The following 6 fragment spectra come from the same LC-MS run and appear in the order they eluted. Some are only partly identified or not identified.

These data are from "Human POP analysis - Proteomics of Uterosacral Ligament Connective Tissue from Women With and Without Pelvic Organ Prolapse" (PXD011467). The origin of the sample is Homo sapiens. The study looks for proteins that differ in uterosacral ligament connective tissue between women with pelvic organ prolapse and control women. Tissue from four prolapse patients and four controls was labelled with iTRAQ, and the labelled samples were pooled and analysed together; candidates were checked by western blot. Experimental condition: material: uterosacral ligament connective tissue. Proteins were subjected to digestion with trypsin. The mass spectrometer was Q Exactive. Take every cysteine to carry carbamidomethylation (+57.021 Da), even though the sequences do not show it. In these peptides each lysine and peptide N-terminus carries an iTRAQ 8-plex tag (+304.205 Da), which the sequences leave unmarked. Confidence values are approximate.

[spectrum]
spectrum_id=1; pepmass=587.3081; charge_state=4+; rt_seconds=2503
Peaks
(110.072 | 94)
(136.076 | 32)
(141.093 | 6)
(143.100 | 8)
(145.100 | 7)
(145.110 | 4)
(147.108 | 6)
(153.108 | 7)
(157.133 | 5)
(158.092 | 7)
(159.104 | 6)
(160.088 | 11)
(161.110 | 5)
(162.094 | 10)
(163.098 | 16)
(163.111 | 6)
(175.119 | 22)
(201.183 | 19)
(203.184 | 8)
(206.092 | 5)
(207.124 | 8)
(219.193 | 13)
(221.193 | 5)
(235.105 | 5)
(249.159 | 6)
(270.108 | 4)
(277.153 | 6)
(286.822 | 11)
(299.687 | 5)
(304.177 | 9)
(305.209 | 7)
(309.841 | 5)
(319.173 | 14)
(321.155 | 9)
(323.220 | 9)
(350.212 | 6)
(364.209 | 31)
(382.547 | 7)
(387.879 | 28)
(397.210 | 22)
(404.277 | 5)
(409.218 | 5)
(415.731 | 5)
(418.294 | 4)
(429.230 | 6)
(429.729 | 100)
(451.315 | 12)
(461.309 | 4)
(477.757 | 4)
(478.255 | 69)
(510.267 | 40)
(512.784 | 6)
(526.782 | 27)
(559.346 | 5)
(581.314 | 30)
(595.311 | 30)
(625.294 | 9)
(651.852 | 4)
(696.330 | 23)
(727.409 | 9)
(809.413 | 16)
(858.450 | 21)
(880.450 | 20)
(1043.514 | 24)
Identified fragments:
110.072,Imm-H
136.076,Imm-Y
158.092,y1-NH3
175.119,y1
235.105,internal YA
249.159,internal IY-CO
277.153,internal IY
286.822,b4^3+
299.687,b2^2+
305.209,tag ion
319.173,b5^3+
321.155,y2-NH3
364.209,b3^2+
397.210,b7^3+
409.218,y3
429.729,b4^2+
461.309,b1
478.255,b5^2+
510.267,y4
526.782,b6^2+
595.311,b7^2+
625.294,y5
651.852,b8^2+
696.330,y6
727.409,b3
809.413,y7
858.450,b4
880.450,y8
1043.514,y9
Putative peptide: RHEMPPHIYAIADTAYR with an M+1 precursor
Certainty: very strong, 99%
Molecular formula: C98[13C]7H161N30[15N]O28S; Calculated monoisotopic mass: 2344.2053 Da; Order not shown by the fragments: A15-Y16

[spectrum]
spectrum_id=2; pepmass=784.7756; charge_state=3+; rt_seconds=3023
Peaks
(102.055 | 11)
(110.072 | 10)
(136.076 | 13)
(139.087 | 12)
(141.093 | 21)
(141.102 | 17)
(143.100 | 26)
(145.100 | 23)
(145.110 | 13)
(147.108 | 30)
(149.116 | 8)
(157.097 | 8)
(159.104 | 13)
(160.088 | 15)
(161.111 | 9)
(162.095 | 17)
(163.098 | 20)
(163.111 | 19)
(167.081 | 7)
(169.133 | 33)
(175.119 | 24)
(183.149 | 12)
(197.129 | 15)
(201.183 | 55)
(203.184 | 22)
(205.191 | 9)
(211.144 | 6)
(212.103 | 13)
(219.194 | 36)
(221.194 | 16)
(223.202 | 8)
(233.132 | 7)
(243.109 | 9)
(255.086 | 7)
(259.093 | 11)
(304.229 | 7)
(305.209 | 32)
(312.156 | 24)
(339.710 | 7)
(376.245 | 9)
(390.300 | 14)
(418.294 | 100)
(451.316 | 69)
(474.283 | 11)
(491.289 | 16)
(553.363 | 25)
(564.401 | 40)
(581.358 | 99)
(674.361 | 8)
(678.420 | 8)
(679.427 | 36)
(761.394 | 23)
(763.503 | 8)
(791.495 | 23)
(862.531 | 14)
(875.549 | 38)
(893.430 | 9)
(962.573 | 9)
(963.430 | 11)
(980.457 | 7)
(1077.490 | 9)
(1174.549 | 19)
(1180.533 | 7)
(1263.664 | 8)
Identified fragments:
136.076,Imm-Y
243.109,internal ANG
305.209,tag ion
312.156,internal PVD
390.300,a1
418.294,b1
451.316,y1
553.363,a2
564.401,y2
581.358,b2
679.427,y3
763.503,a4
791.495,b4
862.531,b5
875.549,y5
962.573,y6
Putative peptide: LYPIANGNNQSPVDIK with an M+1 precursor
Certainty: moderate, 75%
Next best: LYPIAN(+0.98)GNNQSPVDIK (very weak, 15%)
The 1 Da shift has two readings: isotope or deamidation.

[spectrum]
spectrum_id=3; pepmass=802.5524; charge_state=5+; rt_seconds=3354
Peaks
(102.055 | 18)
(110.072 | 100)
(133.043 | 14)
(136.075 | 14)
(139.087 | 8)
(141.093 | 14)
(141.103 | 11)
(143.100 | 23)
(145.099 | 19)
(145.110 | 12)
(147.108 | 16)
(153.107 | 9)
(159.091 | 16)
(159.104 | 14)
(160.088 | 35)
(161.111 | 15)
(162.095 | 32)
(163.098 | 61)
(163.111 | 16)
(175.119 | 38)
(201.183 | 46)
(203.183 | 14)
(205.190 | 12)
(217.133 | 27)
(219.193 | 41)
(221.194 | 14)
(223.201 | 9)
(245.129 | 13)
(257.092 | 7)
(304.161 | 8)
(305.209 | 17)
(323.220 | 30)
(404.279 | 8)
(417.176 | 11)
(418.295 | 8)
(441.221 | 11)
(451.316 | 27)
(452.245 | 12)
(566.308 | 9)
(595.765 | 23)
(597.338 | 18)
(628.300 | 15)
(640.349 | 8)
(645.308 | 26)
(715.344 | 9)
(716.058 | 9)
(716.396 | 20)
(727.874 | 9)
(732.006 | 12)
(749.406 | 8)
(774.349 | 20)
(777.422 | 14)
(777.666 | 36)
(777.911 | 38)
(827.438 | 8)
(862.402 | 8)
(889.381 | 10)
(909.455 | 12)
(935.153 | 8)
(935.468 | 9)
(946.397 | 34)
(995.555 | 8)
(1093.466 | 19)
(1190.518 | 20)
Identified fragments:
102.055,Imm-E
110.072,Imm-H
133.043,Imm-C(cam)
159.091,Imm-W
175.119,y1
304.161,y2
305.209,tag ion
417.176,internal PFGD
441.221,y3
452.245,b1
566.308,b8^2+
595.765,y10^2+
645.308,y5
727.874,b10^2+
774.349,y6
889.381,y7
909.455,b13^2+
946.397,y8
1093.466,y9
1190.518,y10
Putative peptide: M(+15.99)VTALGTHWHPEHFCCVSCGEPFGDEGFHER with an M+2 precursor
Certainty: strong, 90%
Molecular formula: C167[13C]7H248N49[15N]O52S4; Calculated monoisotopic mass: 4005.7387 Da; Order not shown by the fragments: V2-H8, W9-H10, P11-H13, F14-E21, G27-F28

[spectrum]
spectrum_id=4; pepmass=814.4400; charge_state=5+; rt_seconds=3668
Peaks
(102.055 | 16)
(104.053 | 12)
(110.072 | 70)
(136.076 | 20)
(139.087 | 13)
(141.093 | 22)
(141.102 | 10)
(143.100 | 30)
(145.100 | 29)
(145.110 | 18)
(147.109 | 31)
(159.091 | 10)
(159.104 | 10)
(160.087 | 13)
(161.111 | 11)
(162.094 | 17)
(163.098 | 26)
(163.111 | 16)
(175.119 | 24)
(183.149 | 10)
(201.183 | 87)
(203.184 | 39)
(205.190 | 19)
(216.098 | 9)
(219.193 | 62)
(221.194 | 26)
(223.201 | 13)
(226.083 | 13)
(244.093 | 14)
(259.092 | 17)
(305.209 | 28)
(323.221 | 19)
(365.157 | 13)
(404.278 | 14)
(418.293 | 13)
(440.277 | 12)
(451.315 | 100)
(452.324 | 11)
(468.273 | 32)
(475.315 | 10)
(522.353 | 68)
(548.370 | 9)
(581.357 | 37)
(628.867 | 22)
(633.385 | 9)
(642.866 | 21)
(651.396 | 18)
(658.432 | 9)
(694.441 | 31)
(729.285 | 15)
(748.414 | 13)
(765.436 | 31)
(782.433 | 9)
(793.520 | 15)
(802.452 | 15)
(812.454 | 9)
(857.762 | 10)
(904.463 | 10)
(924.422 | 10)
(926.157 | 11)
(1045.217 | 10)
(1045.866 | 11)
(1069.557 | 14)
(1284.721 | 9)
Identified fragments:
102.055,Imm-E
110.072,Imm-H
136.076,Imm-Y
305.209,tag ion
440.277,a1
451.315,y1
468.273,b1
522.353,y2
581.357,b2
633.385,y3-H2O
642.866,b9^2+
651.396,y3
694.441,b3
748.414,y4-NH3
765.436,y4
782.433,internal EGYK
793.520,b4
802.452,b16^3+
812.454,b12^2+
926.157,b20^3+
1045.217,b23^3+
1284.721,b9
Putative peptide: YLIVVTD(-18.01)GHPLEGYKEPCGGLEDAVNEAK
Certainty: very weak, 30%
Next best: YLIVVT(-18.01)DGHPLEGYKEPCGGLEDAVNEAK (very weak, 10%); anything else (weak, 60%)
The site of the modification is ambiguous.

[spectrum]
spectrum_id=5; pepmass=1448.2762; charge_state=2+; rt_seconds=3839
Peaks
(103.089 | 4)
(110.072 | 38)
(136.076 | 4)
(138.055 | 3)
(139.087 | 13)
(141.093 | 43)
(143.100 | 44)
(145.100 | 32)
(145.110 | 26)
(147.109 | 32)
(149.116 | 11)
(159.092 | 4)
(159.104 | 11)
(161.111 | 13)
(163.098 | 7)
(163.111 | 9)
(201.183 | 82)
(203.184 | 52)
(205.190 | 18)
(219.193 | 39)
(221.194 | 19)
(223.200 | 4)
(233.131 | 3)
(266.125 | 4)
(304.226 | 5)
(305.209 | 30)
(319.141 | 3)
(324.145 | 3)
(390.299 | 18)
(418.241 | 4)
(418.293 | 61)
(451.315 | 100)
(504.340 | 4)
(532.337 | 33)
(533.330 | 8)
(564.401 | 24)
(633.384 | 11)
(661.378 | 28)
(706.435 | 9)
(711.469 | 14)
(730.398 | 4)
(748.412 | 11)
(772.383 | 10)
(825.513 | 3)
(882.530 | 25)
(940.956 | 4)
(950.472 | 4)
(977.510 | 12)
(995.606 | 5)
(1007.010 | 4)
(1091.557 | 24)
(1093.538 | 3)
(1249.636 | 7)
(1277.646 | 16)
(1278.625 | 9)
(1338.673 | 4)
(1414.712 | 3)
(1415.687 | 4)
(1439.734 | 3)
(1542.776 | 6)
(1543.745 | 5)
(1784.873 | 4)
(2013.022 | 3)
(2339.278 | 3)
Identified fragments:
110.072,Imm-H
159.092,Imm-W
266.125,internal HQ
305.209,tag ion
319.141,internal GNF
324.145,internal WH
390.299,a1
418.293,b1
451.315,y1
504.340,a2
532.337,b2
564.401,y2
633.384,a3
661.378,b3
711.469,y3
730.398,b4-H2O
748.412,b4
825.513,y4
882.530,y5
940.956,b13-H2O^2+
977.510,b6
995.606,y6
1091.557,b7
1249.636,a8
1277.646,b8
1414.712,b9
1542.776,b10
1784.873,b12
Putative peptide: INESTQNWHQLENIGNFIK with an M+2 precursor
Certainty: strong, 95%
Molecular formula: C115[13C]14H201N35[15N]2O38; Calculated monoisotopic mass: 2892.5344 Da; Order not shown by the fragments: T5-Q6, L11-E12

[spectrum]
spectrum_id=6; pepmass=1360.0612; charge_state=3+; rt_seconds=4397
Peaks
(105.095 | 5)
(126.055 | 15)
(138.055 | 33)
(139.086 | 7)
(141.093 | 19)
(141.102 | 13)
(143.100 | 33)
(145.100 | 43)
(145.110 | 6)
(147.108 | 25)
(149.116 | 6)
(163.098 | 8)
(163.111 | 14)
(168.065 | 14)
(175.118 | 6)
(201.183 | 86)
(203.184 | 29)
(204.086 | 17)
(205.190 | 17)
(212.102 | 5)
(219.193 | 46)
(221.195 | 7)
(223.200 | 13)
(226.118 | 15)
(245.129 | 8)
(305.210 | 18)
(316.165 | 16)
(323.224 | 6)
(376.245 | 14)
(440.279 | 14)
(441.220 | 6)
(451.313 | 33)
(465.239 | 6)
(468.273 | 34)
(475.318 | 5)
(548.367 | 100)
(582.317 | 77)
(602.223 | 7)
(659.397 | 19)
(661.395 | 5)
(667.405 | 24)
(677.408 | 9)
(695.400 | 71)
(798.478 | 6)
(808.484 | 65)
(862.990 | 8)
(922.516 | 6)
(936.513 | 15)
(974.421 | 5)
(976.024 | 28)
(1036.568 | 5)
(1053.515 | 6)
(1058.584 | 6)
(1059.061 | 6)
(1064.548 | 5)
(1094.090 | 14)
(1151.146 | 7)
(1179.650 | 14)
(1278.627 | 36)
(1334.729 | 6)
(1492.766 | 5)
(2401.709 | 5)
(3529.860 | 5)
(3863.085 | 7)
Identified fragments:
226.118,internal PQ
245.129,internal FP
305.210,tag ion
316.165,internal PFA
440.279,a1
451.313,y1
468.273,b1
548.367,y2
582.317,b2
602.223,internal PQTCD
659.397,y3-H2O
667.405,a3
677.408,y3
695.400,b3
798.478,b8^2+
808.484,b4
862.990,b9^2+
936.513,b10^2+
976.024,b11-H2O^2+
1053.515,y6
1058.584,b12^2+
1064.548,internal PEKEEF
1094.090,b13^2+
1278.627,y8
1334.729,b18-NH3^2+
1492.766,y10
Putative peptide: YNILPEKEEFPFALGVQTLPQTCDEPK with an M+2 precursor
Certainty: strong, 90%
Next best: YNILPEKEEFPFALGVQ(+0.98)TLPQTCDEPK with an M+1 precursor (very weak, 5%)
The 1 Da shift has two readings: isotope or deamidation.
Molecular formula: C165[13C]21H291N42[15N]3O54S; Calculated monoisotopic mass: 4075.1744 Da; Order not shown by the fragments: P5-E8, P11-F12, L14-Q17, T18-L19, P20-Q21, T22-D24